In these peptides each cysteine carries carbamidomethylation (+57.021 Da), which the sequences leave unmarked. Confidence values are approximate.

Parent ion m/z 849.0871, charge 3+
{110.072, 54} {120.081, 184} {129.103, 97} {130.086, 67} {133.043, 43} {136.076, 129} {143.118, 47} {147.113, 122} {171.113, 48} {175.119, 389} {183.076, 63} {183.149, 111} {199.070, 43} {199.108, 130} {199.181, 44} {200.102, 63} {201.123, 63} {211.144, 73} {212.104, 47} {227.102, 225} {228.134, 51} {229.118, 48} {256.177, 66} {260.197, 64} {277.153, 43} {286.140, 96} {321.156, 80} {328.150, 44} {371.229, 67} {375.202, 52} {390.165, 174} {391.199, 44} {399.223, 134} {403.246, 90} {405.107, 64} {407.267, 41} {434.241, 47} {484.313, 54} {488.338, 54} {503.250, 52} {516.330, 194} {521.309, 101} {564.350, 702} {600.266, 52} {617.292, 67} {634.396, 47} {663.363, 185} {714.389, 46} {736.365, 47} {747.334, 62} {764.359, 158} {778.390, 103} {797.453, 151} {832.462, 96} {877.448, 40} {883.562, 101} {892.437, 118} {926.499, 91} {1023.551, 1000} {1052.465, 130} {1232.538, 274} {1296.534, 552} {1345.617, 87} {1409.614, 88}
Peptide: RVFIM(+15.99)DNCEDLIPEYLNFIK - confident, 99%
Calculated monoisotopic mass: 2544.2393 Da; Precursor mass error: +0.1 ppm; Matched intensity: 69%; Precursor neutral mass: 2544.239 Da; Residues the ladder does not order: R1-V2, E9-D10
Peak assignments: 120.08: b2-NH3++, 129.10: y1-H2O+, 130.09: y1-NH3+, 133.04: imm. C(cam), 136.08: imm. Y, 147.11: y1+, 183.15: internal IP-CO, 199.11: internal PE-CO, 201.12: internal DL-CO, 211.14: internal IP, 227.10: internal PE, 228.13: internal LN, 229.12: internal DL, 256.18: b2+, 260.20: y2+, 277.15: internal YL, 375.20: internal LNF, 390.17: internal PEY, 391.20: internal YLN, 403.25: b3+, 405.11: internal CED, 407.27: y3+, 488.34: a4+, 503.25: internal IPEY, 516.33: b4+, 521.31: y4+, 617.29: internal PEYLN, 634.40: y5+, 663.36: b5+, 714.39: b6-CH4SO+, 764.36: internal PEYLNF, 778.39: b6+, 797.45: y6+, 892.44: b7+, 926.50: y7+, 1023.55: y8+, 1052.47: b8+, 1232.54: b10-CH4SO+, 1296.53: b10+, 1345.62: b11-CH4SO+, 1409.61: b11+

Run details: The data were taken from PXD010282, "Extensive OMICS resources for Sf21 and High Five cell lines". Organisms in this study: Spodoptera frugiperda and Trichoplusia ni. Recorded for this sample: strain: Sf21; material: cells; extract: tryptic peptides, high pH reversed-phase prefractionated; method: MaxQuant Andromeda peak list, HCD FTMS. Digestion was done with trypsin. Fragment peaks have been charge-reduced to 1+ wherever their charge could be determined.